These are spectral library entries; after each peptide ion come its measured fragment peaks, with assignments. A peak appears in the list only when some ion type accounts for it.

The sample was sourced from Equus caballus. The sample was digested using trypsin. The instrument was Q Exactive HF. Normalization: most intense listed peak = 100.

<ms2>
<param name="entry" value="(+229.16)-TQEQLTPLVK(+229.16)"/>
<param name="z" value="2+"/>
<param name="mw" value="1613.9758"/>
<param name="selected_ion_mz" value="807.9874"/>
<mz>211.14 230.17 303.22 331.22 376.28 431.28 459.28 475.34 560.32 588.32 588.43 685.48 688.38 716.38 786.53 798.99 801.47 829.46 899.61 902.51 912.50 930.51 1027.67 1112.65 1140.65 1156.71 1239.71</mz>
<intensity>5 93 10 26 72 6 18 26 12 32 5 100 14 54 30 13 11 42 12 8 11 58 8 5 15 7 12</intensity>
<annotation>"internal PL" "intact tag" "a1" "b1" "y1" "a2" "b2" "y2" "a3" "b3" "y3" "y4" "a4" "b4" "y5" "p-H2O²⁺" "a5" "b5" "y6" "a6" "b6-H2O" "b6" "y7" "a8" "b8" "y8" "b9"</annotation>
</ms2>
Estimated confidence: 99%

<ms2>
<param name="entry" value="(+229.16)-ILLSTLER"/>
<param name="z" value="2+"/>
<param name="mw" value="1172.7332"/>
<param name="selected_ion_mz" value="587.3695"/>
<mz>112.09 158.09 175.12 187.14 215.14 227.17 230.17 243.13 287.13 315.26 343.25 400.22 456.34 569.42 578.37 605.32 638.44 656.45 718.41 729.51 739.49 757.50 831.49 852.58 870.59</mz>
<intensity>5 9 65 5 6 5 100 5 10 28 38 4 27 18 4 7 8 16 11 5 15 21 26 5 5</intensity>
<annotation>"imm. R-NH3" "y1-NH3" "y1" "internal TL-CO" "internal TL" "internal LL" "intact tag" "internal LE" "y2-NH3" "a1" "b1" "y3-NH3" "b2" "b3" "p-H2O²⁺" "y5" "b4-H2O" "b4" "y6" "a5" "b5-H2O" "b5" "y7" "b6-H2O" "b6"</annotation>
</ms2>
Estimated confidence: 99%

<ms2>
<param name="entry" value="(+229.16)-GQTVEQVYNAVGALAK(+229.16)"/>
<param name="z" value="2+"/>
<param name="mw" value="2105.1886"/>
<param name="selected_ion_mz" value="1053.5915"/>
<mz>230.17 287.19 376.28 387.25 415.25 447.31 488.30 516.30 560.40 587.37 615.37 631.43 688.45 744.41 787.52 844.47 858.56 872.47 943.54 971.53 972.61 1044.59 1045.09 1134.60 1135.67 1234.73 1248.64 1319.68 1418.75 1491.84 1546.81</mz>
<intensity>100 13 59 11 27 51 11 40 31 19 40 17 73 50 28 13 22 76 12 56 23 13 33 24 37 17 28 32 21 15 12</intensity>
<annotation>"intact tag" "b1" "y1" "a2" "b2" "y2" "a3" "b3" "y3" "a4" "b4" "y4" "y5" "b5" "y6" "a6" "y7" "b6" "a7" "b7" "y8" "p-H2O²⁺" "p-NH3²⁺" "b8" "y9" "y10" "b9" "b10" "b11" "y12" "b13"</annotation>
</ms2>
Estimated confidence: 99%

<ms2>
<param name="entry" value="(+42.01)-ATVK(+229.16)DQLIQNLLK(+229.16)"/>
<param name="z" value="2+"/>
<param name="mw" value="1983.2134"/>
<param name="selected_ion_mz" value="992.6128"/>
<mz>215.10 230.17 376.28 489.36 602.44 643.43 671.43 716.49 786.46 827.52 836.03 844.54 885.57 886.52 914.51 936.09 957.63 983.61 984.10 999.60 1027.60 1070.72 1112.68 1140.68 1198.77 1268.74 1313.80 1382.78 1495.87 1608.95</mz>
<intensity>8 100 67 30 12 7 17 19 46 12 13 23 7 6 26 9 17 8 20 11 38 8 6 30 16 16 11 20 16 12</intensity>
<annotation>"b2" "intact tag" "y1" "y2" "y3" "a4" "b4" "y4" "b5" "y5-NH3" "y10²⁺" "y5" "y11²⁺" "a6" "b6" "y12²⁺" "y6" "p-H2O²⁺" "p-NH3²⁺" "a7" "b7" "y7" "a8" "b8" "y8" "b9" "y9" "b10" "b11" "b12"</annotation>
</ms2>
Estimated confidence: 99%